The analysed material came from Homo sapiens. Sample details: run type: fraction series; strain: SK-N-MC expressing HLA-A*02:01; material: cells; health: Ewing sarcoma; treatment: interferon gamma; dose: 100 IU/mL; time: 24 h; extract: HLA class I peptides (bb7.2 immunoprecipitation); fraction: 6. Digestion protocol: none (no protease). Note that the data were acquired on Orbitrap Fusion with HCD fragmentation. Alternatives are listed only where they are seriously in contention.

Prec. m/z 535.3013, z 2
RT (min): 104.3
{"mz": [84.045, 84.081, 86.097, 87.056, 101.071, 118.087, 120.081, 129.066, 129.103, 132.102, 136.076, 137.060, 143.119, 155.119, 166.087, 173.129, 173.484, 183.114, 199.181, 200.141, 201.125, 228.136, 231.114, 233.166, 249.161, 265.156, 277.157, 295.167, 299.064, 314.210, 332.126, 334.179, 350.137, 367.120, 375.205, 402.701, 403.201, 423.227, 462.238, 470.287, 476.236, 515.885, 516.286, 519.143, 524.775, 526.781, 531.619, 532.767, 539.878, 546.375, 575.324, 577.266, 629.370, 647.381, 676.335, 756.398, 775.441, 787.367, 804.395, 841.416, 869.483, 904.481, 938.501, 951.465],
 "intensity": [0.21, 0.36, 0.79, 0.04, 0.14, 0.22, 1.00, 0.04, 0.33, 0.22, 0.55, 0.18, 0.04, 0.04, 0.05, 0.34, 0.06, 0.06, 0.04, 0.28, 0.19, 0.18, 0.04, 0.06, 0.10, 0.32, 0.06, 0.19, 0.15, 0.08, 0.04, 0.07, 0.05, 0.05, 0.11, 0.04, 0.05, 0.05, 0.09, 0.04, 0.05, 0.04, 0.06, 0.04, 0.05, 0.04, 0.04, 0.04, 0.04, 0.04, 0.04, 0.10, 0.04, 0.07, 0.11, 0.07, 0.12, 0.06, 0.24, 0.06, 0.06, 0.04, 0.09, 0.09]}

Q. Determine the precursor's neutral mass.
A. In daltons, 1068.588, from (m/z − 1.00728) × 2.

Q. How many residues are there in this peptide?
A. 9 amino acid residues.

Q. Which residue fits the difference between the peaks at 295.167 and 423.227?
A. The two peaks differ by 128.060; this matches glutamine (Q), residue mass 128.059.

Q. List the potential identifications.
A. {"SIIYGLQYL": "99%"}

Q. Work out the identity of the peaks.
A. y1 at 132.102, y2 at 295.167, y3 at 423.227, y6 at 756.398, y7 at 869.483, b2 at 201.125, b3 at 314.210, b6 at 647.381, b7 at 775.441, b8 at 938.501, y2-H2O at 277.157, b2-H2O at 183.114, b5-H2O at 516.286, b6-H2O at 629.370, a2 at 173.129, internal IYG at 334.179, internal YGLQ at 462.238, imm(Q-NH3) at 84.045, imm(L/I) at 86.097, imm(Q) at 101.071, imm(Y) at 136.076

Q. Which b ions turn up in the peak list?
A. b2, b3, b6, b7 and b8.

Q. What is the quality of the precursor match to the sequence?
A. Taking 535.3001 as the calculated m/z, the error equals +2.3 ppm.

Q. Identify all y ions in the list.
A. y1, y2, y3, y6 and y7.

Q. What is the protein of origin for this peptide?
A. NEDD8-conjugating enzyme Ubc12 (UBE2M, P61081), residues 127 to 135.